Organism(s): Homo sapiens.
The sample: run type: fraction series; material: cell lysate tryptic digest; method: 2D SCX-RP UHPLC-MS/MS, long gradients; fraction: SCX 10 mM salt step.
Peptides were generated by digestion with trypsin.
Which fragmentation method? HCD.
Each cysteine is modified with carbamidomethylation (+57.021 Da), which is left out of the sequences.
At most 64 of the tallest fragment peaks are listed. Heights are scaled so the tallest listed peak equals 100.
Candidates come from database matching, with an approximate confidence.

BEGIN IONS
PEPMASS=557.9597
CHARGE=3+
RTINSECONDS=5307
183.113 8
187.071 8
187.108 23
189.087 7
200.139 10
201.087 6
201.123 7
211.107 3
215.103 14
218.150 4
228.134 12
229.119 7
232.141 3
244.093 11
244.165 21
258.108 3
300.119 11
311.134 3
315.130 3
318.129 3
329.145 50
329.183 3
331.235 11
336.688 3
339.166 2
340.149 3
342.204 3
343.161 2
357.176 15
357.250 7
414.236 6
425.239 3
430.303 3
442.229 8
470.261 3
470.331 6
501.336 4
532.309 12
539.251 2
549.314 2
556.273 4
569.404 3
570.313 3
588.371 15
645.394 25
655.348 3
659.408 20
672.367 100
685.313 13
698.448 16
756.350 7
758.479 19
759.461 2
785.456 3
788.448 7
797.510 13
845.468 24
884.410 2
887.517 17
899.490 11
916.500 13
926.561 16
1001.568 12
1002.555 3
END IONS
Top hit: AEQINQ[Deamidated]AAGEASAVLAK (confidence 90%); alternatively AEQIN[Deamidated]QAAGEASAVLAK (confidence 10%)
Elemental formula: C70H118N20O27 | Precursor error: +5.8 ppm | Cleavages seen: 14 of 16 | Protein match: Stomatin-like protein 2, mitochondrial (STOML2, Q9UJZ1) | Protein positions: 234-250 | Organism: Homo sapiens | Precursor neutral mass: 1670.857 Da
Peak labels for the leading candidate: y14++ 672.37 | b3 329.15 | y9 845.47 | y7 659.41 | y6 588.37 | int(INQ[Deamidated]) 357.18 | y10 916.50 | b6 685.31 | int(IN) 228.13 | y10-NH3 899.49 | y3 331.24 | int(NQ[Deamidated]) 244.09 | y2-H2O 200.14 | b4 442.23 | int(GE) 187.07 | y2-NH3 201.12 | y8 788.45 | b7 756.35 | y9-H2O++ 414.24 | b2 201.09 | b5 556.27 | y2 218.15 | y5 501.34 | int(ASAV) 329.18 | b3-H2O 311.13 | y4 430.30 | int(EQ) 258.11 | int(NQ[Deamidated]A) 315.13 | b9 884.41 | b5-NH3 539.25